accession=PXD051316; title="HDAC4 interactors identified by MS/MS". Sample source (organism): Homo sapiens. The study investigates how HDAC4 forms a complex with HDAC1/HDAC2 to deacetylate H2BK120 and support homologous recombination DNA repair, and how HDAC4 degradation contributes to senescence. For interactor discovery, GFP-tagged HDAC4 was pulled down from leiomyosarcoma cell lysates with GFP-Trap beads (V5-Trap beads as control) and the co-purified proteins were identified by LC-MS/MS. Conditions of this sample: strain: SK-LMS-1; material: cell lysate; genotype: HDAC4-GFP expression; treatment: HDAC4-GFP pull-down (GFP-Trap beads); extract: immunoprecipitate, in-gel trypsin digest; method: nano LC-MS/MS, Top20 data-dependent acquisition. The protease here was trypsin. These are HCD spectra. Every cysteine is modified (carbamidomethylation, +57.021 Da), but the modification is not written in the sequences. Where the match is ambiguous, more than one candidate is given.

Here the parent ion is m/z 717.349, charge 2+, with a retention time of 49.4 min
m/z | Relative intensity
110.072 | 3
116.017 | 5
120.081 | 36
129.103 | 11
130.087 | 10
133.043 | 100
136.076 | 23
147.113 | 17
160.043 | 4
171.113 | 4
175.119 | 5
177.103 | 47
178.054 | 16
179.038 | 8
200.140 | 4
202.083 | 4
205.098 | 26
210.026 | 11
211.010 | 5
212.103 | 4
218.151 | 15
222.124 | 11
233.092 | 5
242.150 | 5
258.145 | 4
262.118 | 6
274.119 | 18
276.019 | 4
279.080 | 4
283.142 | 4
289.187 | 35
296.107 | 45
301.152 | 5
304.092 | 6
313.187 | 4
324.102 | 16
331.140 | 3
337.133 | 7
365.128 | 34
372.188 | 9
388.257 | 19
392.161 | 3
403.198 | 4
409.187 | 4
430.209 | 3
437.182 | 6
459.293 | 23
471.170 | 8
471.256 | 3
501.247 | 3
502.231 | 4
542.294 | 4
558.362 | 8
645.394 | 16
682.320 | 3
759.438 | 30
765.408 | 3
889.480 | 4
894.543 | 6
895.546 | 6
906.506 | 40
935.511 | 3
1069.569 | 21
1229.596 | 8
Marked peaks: 120.081 immonium F, 129.103 y1-H2O, 130.087 y1-NH3, 133.043 immonium C(cam), 136.076 immonium Y, 147.113 y1, 171.113 int(VA), 177.103 a2, 200.140 y2-H2O, 202.083 int(NS), 205.098 b2, 218.151 y2, 242.150 int(AVA), 258.145 int(SVA), 262.118 int(FN), 283.142 int(NSV-H2O), 289.187 y3, 296.107 int(CY-CO), 301.152 int(NSV), 313.187 int(AVAA), 324.102 int(CY), 337.133 a3, 365.128 b3, 372.188 int(NSVA), 388.257 y4, 459.293 y5, 471.170 int(FCY), 558.362 y6, 645.394 y7, 759.438 y8, 889.480 y9-NH3, 906.506 y9, 1069.569 y10, 1229.596 y11
Assignment: GFCYFNSVAVAAK
Est. probability: 99%
PTMs: only the fixed ones | Formula: C66H96N16O18S | Calculated monoisotopic mass: 1432.6809 Da | Matched intensity: 79% | Cleavages seen: 11 of 12 | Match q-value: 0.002 | Protein: Histone deacetylase 4 (HDAC4, P56524) | Organism: Homo sapiens | Neutral mass: 1432.683 Da | Specificity: one end was not made by the enzyme | Order taken from the database: G1-F2